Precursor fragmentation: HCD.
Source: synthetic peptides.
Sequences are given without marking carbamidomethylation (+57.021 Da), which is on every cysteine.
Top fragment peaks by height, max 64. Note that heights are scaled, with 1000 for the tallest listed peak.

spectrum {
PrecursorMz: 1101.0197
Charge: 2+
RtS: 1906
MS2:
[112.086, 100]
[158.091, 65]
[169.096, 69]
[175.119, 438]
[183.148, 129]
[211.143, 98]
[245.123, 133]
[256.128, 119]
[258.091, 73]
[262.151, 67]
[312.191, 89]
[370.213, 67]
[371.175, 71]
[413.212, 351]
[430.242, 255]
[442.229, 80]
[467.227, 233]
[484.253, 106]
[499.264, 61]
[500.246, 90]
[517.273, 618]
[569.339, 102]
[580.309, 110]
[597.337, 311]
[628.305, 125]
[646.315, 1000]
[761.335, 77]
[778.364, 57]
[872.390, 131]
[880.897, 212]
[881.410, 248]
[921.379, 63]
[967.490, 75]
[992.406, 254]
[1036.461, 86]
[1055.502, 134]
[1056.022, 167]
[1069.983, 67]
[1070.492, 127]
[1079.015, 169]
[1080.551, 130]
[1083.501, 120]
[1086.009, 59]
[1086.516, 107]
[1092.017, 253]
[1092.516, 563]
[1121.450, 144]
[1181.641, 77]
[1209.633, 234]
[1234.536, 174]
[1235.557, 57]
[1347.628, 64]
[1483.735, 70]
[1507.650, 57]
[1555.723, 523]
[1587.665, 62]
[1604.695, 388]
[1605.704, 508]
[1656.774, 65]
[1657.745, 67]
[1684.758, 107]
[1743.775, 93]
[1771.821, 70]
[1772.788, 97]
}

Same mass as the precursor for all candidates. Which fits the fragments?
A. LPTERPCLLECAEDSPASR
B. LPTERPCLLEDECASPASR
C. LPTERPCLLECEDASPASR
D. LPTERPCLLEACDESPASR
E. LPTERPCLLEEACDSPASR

D
Matched b and y ion counts: 19 for A, 18 for B, 18 for C, 23 for D and 18 for E.

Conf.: 99%
Matched peaks: 646.315: y6; 517.273: y5; 1092.516: parent-17^2; 1555.723: b13; 1605.704: y14+i; 175.119: y1; 1604.695: y14; 413.212: y4-17; 597.337: b5; 430.242: y4; 992.406: y9; 1092.017: parent-18^2; 1209.633: b10; 880.897: y15^2; 1234.536: y11; 1121.450: y10; 245.123: y2-17; 872.390: y15-17^2; 183.148: a2; 628.305: y6-18; 256.128: int. SPA; 580.309: b5-17; 1684.758: b14; 484.253: int. PTER; 569.339: a5; 112.086: immonium R-17; 211.143: b2; 1743.775: y15-17; 500.246: y5-17; 312.191: b3; 761.335: y7; 1181.641: a10; 967.490: b8; 258.091: int. PC; 371.175: int. PCL; 1771.821: b15; 169.096: int. PA; 262.151: y2; 158.091: y1-17; 1656.774: a14; 1347.628: y12; 921.379: y8; 1587.665: y14-17; 499.264: y5-18; 778.364: b13^2; 1507.650: y13